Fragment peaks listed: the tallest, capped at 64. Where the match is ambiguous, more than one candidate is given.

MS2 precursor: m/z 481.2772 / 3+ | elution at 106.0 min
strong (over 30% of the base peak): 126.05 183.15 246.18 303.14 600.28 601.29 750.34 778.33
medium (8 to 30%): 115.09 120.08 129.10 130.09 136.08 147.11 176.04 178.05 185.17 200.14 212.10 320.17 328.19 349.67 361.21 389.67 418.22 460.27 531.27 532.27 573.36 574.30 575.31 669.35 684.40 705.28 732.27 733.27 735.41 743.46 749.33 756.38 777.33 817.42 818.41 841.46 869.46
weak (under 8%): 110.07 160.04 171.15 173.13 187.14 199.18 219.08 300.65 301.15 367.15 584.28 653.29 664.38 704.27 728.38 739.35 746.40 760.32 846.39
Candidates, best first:
1. NFRPSPGLLVDVK - 0.99
Formula: C66H108N18O18
Bonds covered: 8 of 12
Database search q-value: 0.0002
Protein: Urea amidolyase (DUR1,2, P32528)
Organism: Saccharomyces cerevisiae
Measured neutral mass: 1440.810 Da
Residues whose order the peaks leave open: N1-R3, P4-P6
Assignments: 147.11: y1 +K, 246.18: y2 +V, 361.21: y3 +D, 460.27: y4 +V, 573.36: y5 +L, 743.46: y7 +GL, 418.22: b3 +NFR, 756.38: b7, 869.46: b8 +L, 129.10: y1-H2O, 130.09: y1-NH3, 739.35: b7-NH3, 728.38: a7, 841.46: a8, 120.08: immonium F

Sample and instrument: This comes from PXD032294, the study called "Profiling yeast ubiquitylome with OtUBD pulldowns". The sample was prepared from Saccharomyces cerevisiae. The study tests an affinity resin built from a high-affinity ubiquitin-binding domain (OtUBD) for enriching ubiquitylated proteins from budding yeast lysates. One experiment compares OtUBD resin with a control resin under native and denaturing lysis. A second compares OtUBD-enriched ubiquitylomes of wild-type yeast with E3 ligase deletion strains (bre1Δ, pib1Δ) by label-free quantitation. Sample details: material: whole cell lysate, affinity pulldown eluate; medium: YPD; time: mid-exponential phase. Enzyme: trypsin. Note that the instrument was Q Exactive.